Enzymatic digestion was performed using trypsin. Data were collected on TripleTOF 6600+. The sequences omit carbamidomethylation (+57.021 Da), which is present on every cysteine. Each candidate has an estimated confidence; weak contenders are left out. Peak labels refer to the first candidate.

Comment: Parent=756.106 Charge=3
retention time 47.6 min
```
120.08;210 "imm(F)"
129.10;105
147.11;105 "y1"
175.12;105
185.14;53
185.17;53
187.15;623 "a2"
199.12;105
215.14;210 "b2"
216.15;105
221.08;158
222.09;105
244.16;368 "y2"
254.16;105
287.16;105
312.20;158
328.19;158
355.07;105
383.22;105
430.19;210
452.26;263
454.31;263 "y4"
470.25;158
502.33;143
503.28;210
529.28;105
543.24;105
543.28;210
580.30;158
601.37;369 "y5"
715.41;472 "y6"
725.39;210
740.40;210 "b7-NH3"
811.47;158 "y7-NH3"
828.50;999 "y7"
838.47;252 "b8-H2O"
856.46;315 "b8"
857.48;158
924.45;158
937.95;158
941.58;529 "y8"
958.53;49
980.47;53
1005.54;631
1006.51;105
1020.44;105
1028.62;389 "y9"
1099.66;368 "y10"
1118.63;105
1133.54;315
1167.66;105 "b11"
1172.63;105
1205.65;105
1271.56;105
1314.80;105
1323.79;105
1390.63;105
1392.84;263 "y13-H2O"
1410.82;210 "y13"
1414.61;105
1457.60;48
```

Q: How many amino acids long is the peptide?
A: 21 amino acid residues.

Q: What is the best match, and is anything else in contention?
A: TISQVDLVPTLASLLNFPIPK
Confidence: very high, 99%

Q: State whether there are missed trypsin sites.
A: No missed sites.

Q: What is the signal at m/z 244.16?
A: m/z 244.16 is due to y2, that is, the last 2 residues (PK), charge 1+.